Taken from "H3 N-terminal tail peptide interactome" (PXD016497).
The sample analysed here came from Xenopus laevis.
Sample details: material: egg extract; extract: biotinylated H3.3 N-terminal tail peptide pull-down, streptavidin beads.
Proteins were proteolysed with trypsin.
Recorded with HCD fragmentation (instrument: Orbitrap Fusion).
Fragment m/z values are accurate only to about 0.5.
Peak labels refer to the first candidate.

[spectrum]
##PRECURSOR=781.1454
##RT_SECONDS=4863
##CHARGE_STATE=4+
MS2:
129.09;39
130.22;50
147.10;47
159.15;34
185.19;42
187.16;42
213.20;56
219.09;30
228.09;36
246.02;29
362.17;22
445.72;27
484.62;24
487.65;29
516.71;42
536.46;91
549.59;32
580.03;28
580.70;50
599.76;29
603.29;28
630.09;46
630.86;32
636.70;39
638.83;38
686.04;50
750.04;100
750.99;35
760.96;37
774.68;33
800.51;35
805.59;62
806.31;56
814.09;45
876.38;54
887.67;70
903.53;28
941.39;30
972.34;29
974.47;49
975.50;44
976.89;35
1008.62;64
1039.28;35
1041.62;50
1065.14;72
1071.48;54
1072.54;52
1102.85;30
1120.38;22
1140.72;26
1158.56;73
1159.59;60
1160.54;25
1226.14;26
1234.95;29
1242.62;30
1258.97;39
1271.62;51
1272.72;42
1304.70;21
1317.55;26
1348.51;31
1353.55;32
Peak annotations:
147.10 y1
974.47 y8
487.65 y8^2+
1071.48 y9
1158.56 y10
580.03 y10^2+
1271.62 y11
750.04 y14^2+
814.09 y15^2+
887.67 y16^2+
1102.85 y21^2+
516.71 b10^2+
1348.51 b14
876.38 b18^2+
129.09 y1-H2O
228.09 y2-H2O
246.02 a3 or y2
1272.72 y11 isotope
Proposed peptides: {"SGEGM(ox)GIRLDSASAFQGAVISPHYDSLLVK": "90%"}
PTMs: oxidation on M5
Chemical formula: C136H217N37O45S
Calculated mass: 3120.5550 Da
Precursor mass error: -0.8 ppm
Intensity explained: 32%
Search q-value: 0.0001